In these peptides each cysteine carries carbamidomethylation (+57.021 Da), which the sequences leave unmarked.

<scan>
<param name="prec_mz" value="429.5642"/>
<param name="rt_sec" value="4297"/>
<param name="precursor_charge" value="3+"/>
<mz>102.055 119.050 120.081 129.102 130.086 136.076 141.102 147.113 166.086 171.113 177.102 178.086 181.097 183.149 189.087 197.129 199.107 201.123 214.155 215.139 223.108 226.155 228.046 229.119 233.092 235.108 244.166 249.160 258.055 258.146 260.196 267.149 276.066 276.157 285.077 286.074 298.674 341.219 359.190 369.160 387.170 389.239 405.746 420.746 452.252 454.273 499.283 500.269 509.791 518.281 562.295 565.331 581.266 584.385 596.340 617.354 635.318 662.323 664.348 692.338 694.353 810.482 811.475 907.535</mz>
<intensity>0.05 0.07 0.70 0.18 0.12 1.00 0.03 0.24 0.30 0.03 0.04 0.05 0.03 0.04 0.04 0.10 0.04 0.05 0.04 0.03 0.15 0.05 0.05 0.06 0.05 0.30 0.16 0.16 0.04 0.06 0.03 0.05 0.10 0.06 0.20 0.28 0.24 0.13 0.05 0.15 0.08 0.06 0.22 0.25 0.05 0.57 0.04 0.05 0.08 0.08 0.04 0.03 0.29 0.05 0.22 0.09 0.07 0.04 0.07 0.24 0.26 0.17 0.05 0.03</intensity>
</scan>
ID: YSEPPEARIPK
How sure: 99%
PTMs: none
Calculated monoisotopic mass: 1285.6667 Da
Bond coverage: 5 of 10
From protein: Smad nuclear-interacting protein 1 (SNIP1, Q8TAD8)
Species: Homo sapiens
Order taken from the database: Y1-E3, P5-E6, A7-I9
Ion assignments: 147.113 y1, 244.166 y2, 584.385 y5, 810.482 y7, 405.746 y7++, 907.535 y8, 454.273 y8++, 129.102 y1-H2O, 130.086 y1-NH3, 226.155 y2-H2O, 509.791 y9-H2O++, 233.092 b2-H2O, 223.108 a2, 102.055 imm(E), 136.076 imm(Y)

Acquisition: In terms of species, the sample is from Homo sapiens. Conditions of this sample: material: colorectal tissue, microdissected cells (FFPE); clinical group: cancer. Enzymatic digestion was performed using trypsin. Ion dissociation was performed by HCD.